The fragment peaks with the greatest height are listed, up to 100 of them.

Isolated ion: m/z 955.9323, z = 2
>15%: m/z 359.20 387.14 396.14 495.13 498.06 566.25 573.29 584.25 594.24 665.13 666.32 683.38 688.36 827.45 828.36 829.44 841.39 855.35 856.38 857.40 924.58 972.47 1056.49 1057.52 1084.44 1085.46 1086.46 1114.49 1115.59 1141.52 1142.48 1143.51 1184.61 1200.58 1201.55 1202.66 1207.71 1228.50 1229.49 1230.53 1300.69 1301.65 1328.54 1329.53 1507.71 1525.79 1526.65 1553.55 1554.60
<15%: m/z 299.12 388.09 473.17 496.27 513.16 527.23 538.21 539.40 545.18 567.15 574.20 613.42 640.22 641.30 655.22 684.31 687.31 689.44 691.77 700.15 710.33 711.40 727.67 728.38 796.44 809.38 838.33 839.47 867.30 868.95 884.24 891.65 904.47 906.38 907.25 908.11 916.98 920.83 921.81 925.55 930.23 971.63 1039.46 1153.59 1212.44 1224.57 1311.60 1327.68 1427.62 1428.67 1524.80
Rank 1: ASYYVVSGNDPANGEPS(fo)R
Probability: 85%
Runners-up: something unlisted, 15%
Formula: C81H119N23O31; Monoisotopic mass: 1909.8442 Da; Intensity explained: 21%; Cleavages seen: 9 of 17; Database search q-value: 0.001; Precursor neutral mass: 1909.850 Da; Residues whose order the peaks leave open: A1-V5, N9-D10, G14-E15, P16-R18
Assigned peaks: 387.14 is y3, 388.09 is y3 iso1, 566.25 is b5-H2O, 567.15 is b5-H2O iso1, 573.29 is y5, 574.20 is y5 iso1, 584.25 is b5, 683.38 is b6, 687.31 is y6, 809.38 is b8-H2O, 827.45 is b8, 838.33 is y8-NH3, 855.35 is y8, 1039.46 is b10-NH3, 1056.49 is b10, 1084.44 is y10, 1141.52 is y11, 1153.59 is b11, 1224.57 is b12, 1228.50 is y12, 1327.68 is y13, 1507.71 is b15-NH3, 1524.80 is b15

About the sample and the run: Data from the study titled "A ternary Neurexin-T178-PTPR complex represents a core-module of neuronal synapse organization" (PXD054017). The study's record names Mus musculus and Rattus norvegicus. The sample: material: brain membrane fraction; treatment: affinity purification with anti-NRX1-3; method: Orbitrap Elite, CID top10. The proteins were cleaved with trypsin. Ions fragmented via CID. Fragment m/z values are accurate only to about 0.5.